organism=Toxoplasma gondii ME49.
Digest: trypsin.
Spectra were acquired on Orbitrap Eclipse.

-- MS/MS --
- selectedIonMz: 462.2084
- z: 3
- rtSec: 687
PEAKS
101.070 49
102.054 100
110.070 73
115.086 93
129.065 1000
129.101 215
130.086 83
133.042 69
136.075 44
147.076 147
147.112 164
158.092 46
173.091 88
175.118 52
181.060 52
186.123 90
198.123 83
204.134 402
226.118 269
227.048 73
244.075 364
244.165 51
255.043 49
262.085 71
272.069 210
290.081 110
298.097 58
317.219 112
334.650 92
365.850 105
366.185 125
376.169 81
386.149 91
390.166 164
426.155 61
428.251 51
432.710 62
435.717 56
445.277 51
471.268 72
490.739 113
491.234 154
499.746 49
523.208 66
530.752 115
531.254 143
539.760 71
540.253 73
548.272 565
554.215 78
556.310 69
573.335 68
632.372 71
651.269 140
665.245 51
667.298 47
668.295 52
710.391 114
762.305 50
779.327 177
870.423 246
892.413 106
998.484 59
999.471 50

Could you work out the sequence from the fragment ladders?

A precursor at m/z 462.2084 with charge 3+ means a neutral mass of 1383.603 Da.

y series from the C-terminal end, starting value H2O + H+ (19.018):
y1 147.112: +128.094 = K
y2 204.134: +57.022 = G
y3 317.219: +113.085 = L/I
y4 445.277: +128.058 = Q
y5 573.335: +128.058 = Q
y6 710.391: +137.056 = H
y7 870.423: +160.032 = C(+57.02)
y8 998.484: +128.061 = Q
Going from the last y ion to the whole peptide (MH+): 386.13 = an open gap

Reading, N- to C-terminus: {386.13}QC(cam)HQQLGK (unresolved stretches are given as masses). Leu and Ile weigh the same, so both are written L.

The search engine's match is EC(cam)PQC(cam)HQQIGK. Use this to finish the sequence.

386.13 Da is EC(cam)P, whose residues add up to 386.126.
Its calculated mass is 1383.602 Da, and the precursor gives 1383.603.

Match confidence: 0.99
What each peak is: 101.070: Q immonium, 102.054: a1, 110.070: H immonium, 129.101: y1-H2O, 130.086: y1-NH3, 133.042: C(cam) immonium, 147.112: y1, 186.123: y2-H2O, 204.134: y2, 262.085: a2, 272.069: b2-H2O, 290.081: b2, 317.219: y3, 365.850: y9(3+), 366.185: y9(3+)+i, 386.149: int(C(cam)PQ), 426.155: int(QC(cam)H), 428.251: y4-NH3, 435.717: y7(2+), 445.277: y4, 491.234: y8-NH3(2+), 499.746: y8(2+), 523.208: int(PQC(cam)H), 539.760: y9-NH3(2+), 548.272: y9(2+), 554.215: int(QC(cam)HQ), 556.310: y5-NH3, 573.335: y5, 651.269: int(PQC(cam)HQ), 710.391: y6, 779.327: int(PQC(cam)HQQ), 870.423: y7, 998.484: y8